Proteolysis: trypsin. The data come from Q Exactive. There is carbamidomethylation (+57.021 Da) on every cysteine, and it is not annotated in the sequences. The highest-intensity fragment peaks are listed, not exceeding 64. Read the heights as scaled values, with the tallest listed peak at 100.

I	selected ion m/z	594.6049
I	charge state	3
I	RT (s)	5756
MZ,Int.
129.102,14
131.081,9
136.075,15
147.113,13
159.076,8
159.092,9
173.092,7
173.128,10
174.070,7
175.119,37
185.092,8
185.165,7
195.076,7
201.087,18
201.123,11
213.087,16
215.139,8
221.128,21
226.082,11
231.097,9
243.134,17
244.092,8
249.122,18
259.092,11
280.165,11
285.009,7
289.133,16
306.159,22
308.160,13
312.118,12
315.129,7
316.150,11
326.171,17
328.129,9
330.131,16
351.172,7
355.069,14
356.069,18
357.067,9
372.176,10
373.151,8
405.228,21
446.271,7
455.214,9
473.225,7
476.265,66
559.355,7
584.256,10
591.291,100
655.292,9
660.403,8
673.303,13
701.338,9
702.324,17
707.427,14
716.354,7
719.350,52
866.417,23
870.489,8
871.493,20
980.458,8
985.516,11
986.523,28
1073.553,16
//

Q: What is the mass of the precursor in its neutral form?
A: It comes to 1780.793 Da, via (m/z − 1.00728) × 3.

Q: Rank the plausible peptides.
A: {"ETLEEAENFQDAVMR": "99%"}

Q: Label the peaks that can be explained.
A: {"internal EA-CO": 173.09, "y1": 175.12, "internal EA": 201.09, "b2-H2O": 213.09, "internal TL": 215.14, "internal EN-H2O": 226.08, "b2": 231.10, "internal LE": 243.13, "internal EN": 244.09, "internal EE": 259.09, "y2-NH3": 289.13, "y2": 306.16, "internal EEA-H2O": 312.12, "internal AEN": 315.13, "b3-H2O": 326.17, "internal EEA": 330.13, "y6-H2O++": 351.17, "internal LEE": 372.18, "y3": 405.23, "b4-H2O": 455.21, "b4": 473.23, "y4": 476.27, "b5-H2O": 584.26, "y5": 591.29, "y11++": 655.29, "b6": 673.30, "y6-H2O": 701.34, "y6-NH3": 702.32, "y6": 719.35, "y7": 866.42, "y8": 980.46}

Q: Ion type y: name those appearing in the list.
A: y1, y2, y3, y4, y5, y6, y7, y8 and y11.

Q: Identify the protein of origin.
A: N-acylethanolamine-hydrolyzing acid amidase (NAAA, E6ZFN9), residues 211 to 225; it is shared, with other genes numbering 1.

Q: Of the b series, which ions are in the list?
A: b2, b4 and b6.

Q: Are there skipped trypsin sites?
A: It has none.